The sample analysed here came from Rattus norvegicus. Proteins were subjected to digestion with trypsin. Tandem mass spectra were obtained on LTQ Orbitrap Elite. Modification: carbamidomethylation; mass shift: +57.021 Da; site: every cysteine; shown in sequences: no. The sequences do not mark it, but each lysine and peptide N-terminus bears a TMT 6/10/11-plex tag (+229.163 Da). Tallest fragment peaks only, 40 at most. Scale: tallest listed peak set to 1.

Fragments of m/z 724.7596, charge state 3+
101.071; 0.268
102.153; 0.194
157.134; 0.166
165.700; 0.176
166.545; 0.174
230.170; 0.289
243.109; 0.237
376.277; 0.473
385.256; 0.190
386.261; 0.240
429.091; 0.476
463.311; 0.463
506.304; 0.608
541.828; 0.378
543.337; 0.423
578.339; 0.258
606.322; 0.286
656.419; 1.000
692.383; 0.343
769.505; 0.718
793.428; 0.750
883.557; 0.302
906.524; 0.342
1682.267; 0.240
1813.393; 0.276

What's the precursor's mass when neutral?
The calculation (m/z − 1.00728) × 3 returns 2171.257 Da.

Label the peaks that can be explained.
y1 +K	376.277
y2 +S	463.311
y3 +D	578.339
y4 +N	692.383
y5 +T	793.428
y6 +I	906.524
b3 +VVD	543.337
b4 +L	656.419
b5 +L	769.505
b6 +N	883.557
NQ internal	243.109
immonium Q	101.071
tag ion	230.170

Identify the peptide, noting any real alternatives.
1) VVDLLNQAALITNDSK (confident, 99%)

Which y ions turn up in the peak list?
y1, y2, y3, y4, y5 and y6.

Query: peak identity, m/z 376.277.
The ion y1 accounts for m/z 376.277: the last residue (K), charge 1+.

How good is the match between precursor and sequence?
Calculated m/z: 724.7595; error: +0.1 ppm.